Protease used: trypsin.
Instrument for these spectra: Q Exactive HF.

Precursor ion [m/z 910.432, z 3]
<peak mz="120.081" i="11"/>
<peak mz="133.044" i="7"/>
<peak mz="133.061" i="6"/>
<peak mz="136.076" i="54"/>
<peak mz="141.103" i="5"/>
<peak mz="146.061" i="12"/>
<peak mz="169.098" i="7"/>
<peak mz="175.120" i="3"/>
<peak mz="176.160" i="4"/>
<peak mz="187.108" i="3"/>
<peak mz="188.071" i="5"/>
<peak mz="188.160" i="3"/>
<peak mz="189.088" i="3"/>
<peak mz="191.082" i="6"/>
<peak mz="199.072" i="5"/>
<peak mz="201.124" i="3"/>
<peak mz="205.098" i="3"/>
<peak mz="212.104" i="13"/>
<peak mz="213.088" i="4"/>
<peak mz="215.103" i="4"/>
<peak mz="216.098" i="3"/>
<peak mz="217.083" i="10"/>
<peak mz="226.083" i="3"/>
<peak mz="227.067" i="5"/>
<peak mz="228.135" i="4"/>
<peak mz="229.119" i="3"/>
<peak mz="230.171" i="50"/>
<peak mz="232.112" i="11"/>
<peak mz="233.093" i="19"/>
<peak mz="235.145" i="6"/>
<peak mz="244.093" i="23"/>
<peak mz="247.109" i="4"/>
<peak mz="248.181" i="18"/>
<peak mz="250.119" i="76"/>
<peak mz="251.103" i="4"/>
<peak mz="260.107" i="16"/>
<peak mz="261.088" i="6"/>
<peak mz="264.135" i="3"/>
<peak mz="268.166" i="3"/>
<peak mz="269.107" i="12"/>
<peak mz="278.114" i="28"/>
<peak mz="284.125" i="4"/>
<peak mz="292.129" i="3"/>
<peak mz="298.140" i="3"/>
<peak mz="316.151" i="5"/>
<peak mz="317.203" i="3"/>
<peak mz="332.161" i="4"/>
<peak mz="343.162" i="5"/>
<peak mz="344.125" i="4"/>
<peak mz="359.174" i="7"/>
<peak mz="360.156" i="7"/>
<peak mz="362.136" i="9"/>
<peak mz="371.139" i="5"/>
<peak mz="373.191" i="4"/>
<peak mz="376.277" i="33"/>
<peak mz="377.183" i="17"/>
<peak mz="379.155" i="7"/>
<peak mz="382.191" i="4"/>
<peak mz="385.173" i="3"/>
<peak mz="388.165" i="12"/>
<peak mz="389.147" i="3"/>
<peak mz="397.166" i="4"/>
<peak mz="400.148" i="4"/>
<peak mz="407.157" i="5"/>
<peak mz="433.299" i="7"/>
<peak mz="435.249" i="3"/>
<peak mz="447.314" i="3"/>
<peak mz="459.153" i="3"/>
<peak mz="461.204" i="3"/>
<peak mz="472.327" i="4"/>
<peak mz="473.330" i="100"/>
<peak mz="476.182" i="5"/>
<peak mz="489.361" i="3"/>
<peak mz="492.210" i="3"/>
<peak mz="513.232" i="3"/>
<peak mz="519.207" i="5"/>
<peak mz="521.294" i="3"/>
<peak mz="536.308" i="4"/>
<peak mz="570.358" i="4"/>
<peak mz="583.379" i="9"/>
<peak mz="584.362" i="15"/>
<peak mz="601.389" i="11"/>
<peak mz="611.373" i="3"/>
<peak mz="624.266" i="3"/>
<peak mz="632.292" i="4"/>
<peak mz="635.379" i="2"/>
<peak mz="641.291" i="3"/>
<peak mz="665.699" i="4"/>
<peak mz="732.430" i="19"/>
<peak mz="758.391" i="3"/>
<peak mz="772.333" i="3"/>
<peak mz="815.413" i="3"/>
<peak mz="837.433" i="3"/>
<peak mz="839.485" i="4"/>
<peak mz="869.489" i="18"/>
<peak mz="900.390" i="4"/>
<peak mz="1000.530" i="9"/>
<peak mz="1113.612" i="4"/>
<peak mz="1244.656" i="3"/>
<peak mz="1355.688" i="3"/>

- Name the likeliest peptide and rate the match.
  NYVDQYSEVC[+57.0215]VQMLMHMQPK[+229.1629] (confident)

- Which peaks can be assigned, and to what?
  y1 = 376.277, y2 = 473.330, y3 = 601.389, y4 = 732.430, y5 = 869.489, y5++ = 435.249, y6 = 1000.530, y7 = 1113.612, y8 = 1244.656, b2 = 278.114, b3 = 377.183, b4 = 492.210, y3-H2O = 583.379, y3-NH3 = 584.362, y9-NH3 = 1355.688, b2-H2O = 260.107, b2-NH3 = 261.088, b3-H2O = 359.174, b3-NH3 = 360.156, a2 = 250.119, internal VD-CO = 187.108, internal SE-CO = 189.088, internal SE-H2O = 199.072, internal EV-CO = 201.124, internal VD = 215.103, internal DQ-CO = 216.098, internal SE = 217.083, internal VQ = 228.135, internal EV = 229.119, internal YS-H2O = 233.093, internal DQ = 244.093, internal YS = 251.103, internal QY-CO = 264.135, internal MH = 269.107, internal QY = 292.129, internal SEV-H2O = 298.140, internal SEV = 316.151, internal VDQ = 343.162, internal EVC[+57.0215]-H2O = 371.139, internal QML = 373.191, internal LMH = 382.191, internal C[+57.0215]VQ = 388.165, internal EVC[+57.0215] = 389.147, internal HMQ = 397.166, internal MHM = 400.148, internal DQY = 407.157, internal SEVC[+57.0215] = 476.182, internal MLMH = 513.232, internal C[+57.0215]VQM = 519.207, immonium C(cam) = 133.044, immonium Y = 136.076, whole tag = 230.171